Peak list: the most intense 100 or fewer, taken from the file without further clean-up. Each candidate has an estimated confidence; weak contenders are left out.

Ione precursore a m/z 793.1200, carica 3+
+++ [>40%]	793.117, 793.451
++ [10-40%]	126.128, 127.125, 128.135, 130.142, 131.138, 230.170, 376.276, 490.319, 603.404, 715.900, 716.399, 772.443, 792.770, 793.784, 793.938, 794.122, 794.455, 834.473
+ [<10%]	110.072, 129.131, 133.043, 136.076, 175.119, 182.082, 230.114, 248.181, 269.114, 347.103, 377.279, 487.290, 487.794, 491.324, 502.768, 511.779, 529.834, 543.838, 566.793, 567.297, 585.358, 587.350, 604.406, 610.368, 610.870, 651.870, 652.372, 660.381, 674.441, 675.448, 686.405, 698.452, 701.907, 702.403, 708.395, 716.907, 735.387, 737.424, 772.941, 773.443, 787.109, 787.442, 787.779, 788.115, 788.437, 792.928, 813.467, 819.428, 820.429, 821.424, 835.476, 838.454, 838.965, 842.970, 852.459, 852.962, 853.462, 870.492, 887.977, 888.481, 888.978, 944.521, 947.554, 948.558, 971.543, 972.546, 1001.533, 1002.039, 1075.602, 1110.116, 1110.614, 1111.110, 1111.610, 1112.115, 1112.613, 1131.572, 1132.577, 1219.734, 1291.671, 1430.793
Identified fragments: 376.276 (y1) | 490.319 (y2) | 603.404 (y3) | 674.441 (y4) | 834.473 (y5) | 947.554 (y6) | 1075.602 (y7) | 487.290 (b4++) | 543.838 (b5++) | 587.350 (b6++) | 651.870 (b7++) | 1430.793 (b8) | 715.900 (b8++) | 772.443 (b9++) | 852.459 (b10++) | 887.977 (b11++) | 944.521 (b12++) | 1001.533 (b13++) | 698.452 (b2-H2O) | 787.109 (parent-H2O+++) | 787.442 (parent-NH3+++) | 793.117 (parent+++) | 133.043 (imm. C(cam)) | 230.170 (intact tag) | 126.128 (reporter) | 127.125 (reporter) | 128.135 (reporter) | 129.131 (reporter) | 130.142 (reporter) | 131.138 (reporter) | 377.279 (y1 M+1) | 487.794 (b4++ M+1) | 491.324 (y2 M+1) | 604.406 (y3 M+1) | 652.372 (b7++ M+1) | 675.448 (y4 M+1) | 716.399 (b8++ M+1) | 716.907 (b8++ M+2) | 772.941 (b9++ M+1) | 773.443 (b9++ M+2) | 787.779 (parent-NH3+++ M+1) | 788.115 (parent-NH3+++ M+2) | 793.451 (parent+++ M+1) | 793.784 (parent+++ M+2) | 794.122 (parent+++ M+3) | 835.476 (y5 M+1) | 852.962 (b10++ M+1) | 853.462 (b10++ M+2) | 888.481 (b11++ M+1) | 888.978 (b11++ M+2) | 948.558 (y6 M+1) | 1002.039 (b13++ M+1)
Peptide call: [TMT6plex]-EK[TMT6plex]EQISEQLC[Carbamidomethyl]ALNK[TMT6plex]
ID confidence: firm
Modified residues: a TMT 6/10/11-plex tag on the N-terminus, a TMT 6/10/11-plex tag on K2, carbamidomethylation on C10 and a TMT 6/10/11-plex tag on K14 | Calculated monoisotopic mass: 2376.3291 Da | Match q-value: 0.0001 | Source protein: Microtubule-actin cross-linking factor 1 (Macf1, D3ZHV2) | Location: 1503-1516 | Organism: Rattus norvegicus

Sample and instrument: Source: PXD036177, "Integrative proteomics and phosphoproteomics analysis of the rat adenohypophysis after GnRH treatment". Organism: Rattus norvegicus. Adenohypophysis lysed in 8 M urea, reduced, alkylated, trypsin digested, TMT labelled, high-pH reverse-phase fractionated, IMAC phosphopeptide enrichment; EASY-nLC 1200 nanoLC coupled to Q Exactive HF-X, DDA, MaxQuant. Protease: trypsin. Fragmentation technique: HCD.